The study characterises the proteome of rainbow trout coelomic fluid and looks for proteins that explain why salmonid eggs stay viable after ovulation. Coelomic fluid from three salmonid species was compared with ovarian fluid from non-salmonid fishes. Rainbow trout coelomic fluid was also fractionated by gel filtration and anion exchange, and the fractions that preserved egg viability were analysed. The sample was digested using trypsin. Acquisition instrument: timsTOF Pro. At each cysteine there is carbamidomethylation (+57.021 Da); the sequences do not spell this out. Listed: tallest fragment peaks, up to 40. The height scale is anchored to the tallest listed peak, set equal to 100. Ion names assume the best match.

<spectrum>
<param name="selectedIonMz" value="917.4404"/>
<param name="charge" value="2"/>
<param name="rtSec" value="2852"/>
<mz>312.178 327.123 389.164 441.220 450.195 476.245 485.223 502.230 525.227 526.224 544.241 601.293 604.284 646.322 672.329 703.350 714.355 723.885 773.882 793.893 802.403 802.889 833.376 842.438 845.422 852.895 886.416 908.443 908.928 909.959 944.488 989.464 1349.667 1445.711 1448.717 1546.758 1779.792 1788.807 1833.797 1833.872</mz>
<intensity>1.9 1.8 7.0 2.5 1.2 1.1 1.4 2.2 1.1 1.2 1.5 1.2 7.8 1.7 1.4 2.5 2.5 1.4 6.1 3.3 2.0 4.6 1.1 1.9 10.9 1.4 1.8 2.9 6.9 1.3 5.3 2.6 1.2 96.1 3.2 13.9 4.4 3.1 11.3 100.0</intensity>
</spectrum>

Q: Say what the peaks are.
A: 312.178 y2; 389.164 b4; 441.220 y3; 502.230 internal PGPSY; 525.227 b6-H2O; 601.293 internal PGPSYV; 604.284 y4; 646.322 y11++; 703.350 y5; 714.355 y13-H2O++; 773.882 y14++; 802.403 y15++; 845.422 y7; 908.443 precursor-H2O++; 908.928 precursor-NH3++; 944.488 y8; 989.464 b10; 1445.711 y13; 1546.758 y14; 1833.872 precursor

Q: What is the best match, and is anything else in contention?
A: TEGTPGPSYVAAVYEHR
Probability correct: 99%
Could also be: nothing close

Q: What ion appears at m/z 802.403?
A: m/z 802.403 is identified as y15++, representing the last 15 residues (GTPGPSYVAAVYEHR), charge 2+.